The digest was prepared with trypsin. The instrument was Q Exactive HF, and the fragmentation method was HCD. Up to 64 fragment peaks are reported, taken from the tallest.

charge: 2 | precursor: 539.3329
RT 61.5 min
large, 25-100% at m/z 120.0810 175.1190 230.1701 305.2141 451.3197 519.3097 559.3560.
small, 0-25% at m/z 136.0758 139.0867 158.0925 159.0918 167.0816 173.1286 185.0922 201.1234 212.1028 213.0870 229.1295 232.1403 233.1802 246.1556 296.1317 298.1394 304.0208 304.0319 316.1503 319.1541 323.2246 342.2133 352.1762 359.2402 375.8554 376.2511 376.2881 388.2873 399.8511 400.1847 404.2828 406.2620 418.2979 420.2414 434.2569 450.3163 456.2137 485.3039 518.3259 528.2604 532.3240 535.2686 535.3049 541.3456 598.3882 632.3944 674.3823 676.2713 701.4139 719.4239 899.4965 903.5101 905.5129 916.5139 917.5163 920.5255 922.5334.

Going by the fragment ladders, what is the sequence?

The precursor, m/z 539.3329 with charge state 2+, has neutral mass 1076.651 Da.

y-ion series, C-terminus onward, starting at 19.018 (water plus a proton):
y1 175.1190: +156.1012 = R
y2 246.1556: +71.0366 = A
y3 359.2402: +113.0846 = L/I
y5 559.3560: +200.1158 = a gap, perhaps L/I + S, or T + V
y6 674.3823: +115.0263 = D
Final y -> MH+: 403.28 = V with the terminal +304.21

We read the b series from the N-terminus, starting from a proton (1.007):
b1 404.2828: +403.2755 = V with the terminal +304.21
b2 519.3097: +115.0269 = D
b3 632.3944: +113.0847 = L/I
b4 719.4239: +87.0295 = S
Remainder from the last b ion to MH+ minus water: 340.22 = a gap that this step does not resolve

[TMTpro]-VDLSIAR is the matched peptide, and its calculated mass is 1076.651 Da. Telling L from I takes more than these masses.

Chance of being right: 99%
Fragment ions: 158.0925 y1-NH3+ | 175.1190 y1+ | 229.1295 y2-NH3+ | 246.1556 y2+ | 298.1394 DLS-H2O internal | 305.2141 tag ion | 316.1503 DLS internal | 342.2133 y3-NH3+ | 359.2402 y3+ | 376.2881 a1+ | 404.2828 b1+ | 519.3097 b2+ | 541.3456 y5-H2O+ | 559.3560 y5+ | 632.3944 b3+ | 674.3823 y6+ | 701.4139 b4-H2O+ | 719.4239 b4+